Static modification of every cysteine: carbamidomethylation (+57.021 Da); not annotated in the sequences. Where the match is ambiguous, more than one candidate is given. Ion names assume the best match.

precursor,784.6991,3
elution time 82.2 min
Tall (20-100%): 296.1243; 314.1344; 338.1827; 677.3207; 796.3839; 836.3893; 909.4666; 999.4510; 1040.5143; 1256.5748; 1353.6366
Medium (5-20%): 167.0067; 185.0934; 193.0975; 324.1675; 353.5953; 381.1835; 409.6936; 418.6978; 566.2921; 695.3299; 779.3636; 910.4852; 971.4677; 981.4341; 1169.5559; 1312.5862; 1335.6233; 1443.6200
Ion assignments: 185.0934 [int(SP)]; 296.1243 [int(PSE-18)]; 314.1344 [int(PSE)]; 324.1675 [b3]; 338.1827 [y2]; 381.1835 [b8-18^2+]; 409.6936 [b9-18^2+]; 418.6978 [b9^2+]; 566.2921 [y4]; 677.3207 [y11^2+]; 695.3299 [y5]; 779.3636 [b8]; 796.3839 [y6]; 836.3893 [b9]; 909.4666 [y7]; 981.4341 [b10-18]; 999.4510 [b10]; 1040.5143 [y8]; 1169.5559 [y9]; 1256.5748 [y10]; 1312.5862 [b13]; 1335.6233 [y11-18]; 1353.6366 [y11]; 1443.6200 [b14]
Proposed peptide: HVSPAGTEGYPSEMLTEVEYR - confident
Modified residues: none | Elemental formula: C102H154N26O36S | Calculated mass: 2351.0740 Da | Precursor error: +0.6 ppm | Backbone bonds with an ion: 12 of 20 | Protein match: Aldose 1-epimerase (RvY_04795-1, A0A1D1UYG6) | Organism: Ramazzottius varieornatus | Order taken from the database: H1-S3, P4-E8, V18-E19, Y20-R21

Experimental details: The study's record names Ramazzottius varieornatus and Hypsibius exemplaris. Sample conditions: material: storage cells; treatment: starved 48 h. enzyme=trypsin. For these measurements the instrument was Orbitrap Exploris 480 and fragmentation was done by HCD.